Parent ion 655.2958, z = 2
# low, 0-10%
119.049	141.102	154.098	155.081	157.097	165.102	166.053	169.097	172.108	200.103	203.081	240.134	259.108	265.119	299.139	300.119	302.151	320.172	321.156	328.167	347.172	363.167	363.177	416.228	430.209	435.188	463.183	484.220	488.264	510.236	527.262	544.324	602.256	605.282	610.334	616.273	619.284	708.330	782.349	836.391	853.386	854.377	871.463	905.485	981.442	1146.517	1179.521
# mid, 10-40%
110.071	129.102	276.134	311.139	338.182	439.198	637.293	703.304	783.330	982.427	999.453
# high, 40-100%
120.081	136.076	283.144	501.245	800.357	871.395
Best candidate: YFQAPSDYRY
P(correct): 0.99
Next best: none
Monoisotopic mass: 1308.5775 Da
Mass error: -0.3 ppm
Intensity explained: 80%
Backbone bonds with an ion: 8 of 9
From protein: Galectin-3-binding protein (LGALS3BP, Q08380)
Organism: Homo sapiens
Observed mass: 1308.577 Da
Peaks accounted for:
338.182	y2
501.245	y3
616.273	y4
703.304	y5
800.357	y6
871.395	y7
999.453	y8
1146.517	y9
311.139	b2
439.198	b3
510.236	b4
320.172	y2-H2O
321.156	y2-NH3
484.220	y3-NH3
782.349	y6-H2O
783.330	y6-NH3
853.386	y7-H2O
981.442	y8-H2O
982.427	y8-NH3
283.144	a2
141.102	internal AP-CO
169.097	internal AP
172.108	internal QA-CO
200.103	internal QA
276.134	internal FQ
300.119	internal PSD
347.172	internal FQA
463.183	internal PSDY
619.284	internal PSDYR
120.081	F immonium
136.076	Y immonium

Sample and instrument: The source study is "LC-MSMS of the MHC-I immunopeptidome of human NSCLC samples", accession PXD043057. Material from Homo sapiens was analysed. Experimental condition: material: lung tumor tissue; clinical group: non-small cell lung carcinoma; extract: MHC class I immunoprecipitation (W6/32), eluted peptides. The samples were not digested with a protease. Acquired on orbitrap.